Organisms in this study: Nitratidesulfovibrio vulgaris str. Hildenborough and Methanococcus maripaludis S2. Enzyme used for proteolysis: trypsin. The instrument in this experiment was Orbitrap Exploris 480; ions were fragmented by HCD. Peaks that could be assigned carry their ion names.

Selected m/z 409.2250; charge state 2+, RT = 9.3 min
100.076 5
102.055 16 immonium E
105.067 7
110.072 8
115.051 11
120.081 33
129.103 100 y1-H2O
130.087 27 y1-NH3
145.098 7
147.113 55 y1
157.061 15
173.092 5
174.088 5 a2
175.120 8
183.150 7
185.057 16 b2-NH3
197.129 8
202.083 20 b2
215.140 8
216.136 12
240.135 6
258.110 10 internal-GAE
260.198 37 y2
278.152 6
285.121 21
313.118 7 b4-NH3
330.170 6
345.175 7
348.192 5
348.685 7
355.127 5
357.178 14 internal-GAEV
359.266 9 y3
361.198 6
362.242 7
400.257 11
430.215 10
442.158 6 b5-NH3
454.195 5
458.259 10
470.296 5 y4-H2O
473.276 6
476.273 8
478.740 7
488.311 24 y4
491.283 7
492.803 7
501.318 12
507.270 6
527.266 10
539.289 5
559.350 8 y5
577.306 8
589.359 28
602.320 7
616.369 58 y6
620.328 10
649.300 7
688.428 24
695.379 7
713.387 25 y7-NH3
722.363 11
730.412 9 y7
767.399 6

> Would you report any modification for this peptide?
No, there is none to report.

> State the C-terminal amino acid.
Lysine, symbol K.

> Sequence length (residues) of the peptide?
8 residues.

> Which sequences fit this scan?
SNGAEVIK
Posterior probability: 99%

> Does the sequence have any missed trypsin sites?
No missed cleavages.

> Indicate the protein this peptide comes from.
Iron-sulfur flavoprotein-related (MMP0500, Q6LZX3, Methanococcus maripaludis), residues 29 to 36.